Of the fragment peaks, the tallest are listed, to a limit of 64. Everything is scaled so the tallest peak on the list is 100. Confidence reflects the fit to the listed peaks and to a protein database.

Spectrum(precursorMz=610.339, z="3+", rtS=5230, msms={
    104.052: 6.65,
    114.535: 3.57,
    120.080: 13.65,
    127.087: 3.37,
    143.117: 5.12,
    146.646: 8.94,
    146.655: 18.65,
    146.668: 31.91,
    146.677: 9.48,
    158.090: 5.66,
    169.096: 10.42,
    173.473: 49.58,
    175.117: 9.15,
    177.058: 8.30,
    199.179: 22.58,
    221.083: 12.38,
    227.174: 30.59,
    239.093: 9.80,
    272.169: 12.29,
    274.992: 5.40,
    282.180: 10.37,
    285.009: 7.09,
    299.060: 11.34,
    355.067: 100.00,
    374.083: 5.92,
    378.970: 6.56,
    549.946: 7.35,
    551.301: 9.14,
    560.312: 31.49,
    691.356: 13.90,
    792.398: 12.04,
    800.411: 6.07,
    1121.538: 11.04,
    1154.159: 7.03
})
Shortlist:
  ILLPALSPTMTMGTVQR - 90%
Mods: none
Molecular formula: C80H141N21O23S2
Monoisotopic mass: 1827.9951 Da
Intensity explained: 30%
Bonds covered: 6 of 16
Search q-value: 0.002
From protein: Dihydrolipoamide acetyltransferase component of pyruvate dehydrogenase complex (H4Q32_019419, A0ABQ8LN89)
Order not shown by the fragments: L3-S7, P8-M10, G13-Q16
Peak labels: 560.31 y5, 227.17 b2, 199.18 a2, 691.36 y6, 792.40 y7, 1121.54 y10, 282.18 internal LPA, 175.12 y1, 104.05 Imm-M, 158.09 y1-NH3

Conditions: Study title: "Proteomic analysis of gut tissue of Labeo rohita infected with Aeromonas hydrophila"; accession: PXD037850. Species: Labeo rohita. The protein sample was treated with trypsin for digestion. Instrument: Orbitrap Fusion (fragmentation by HCD).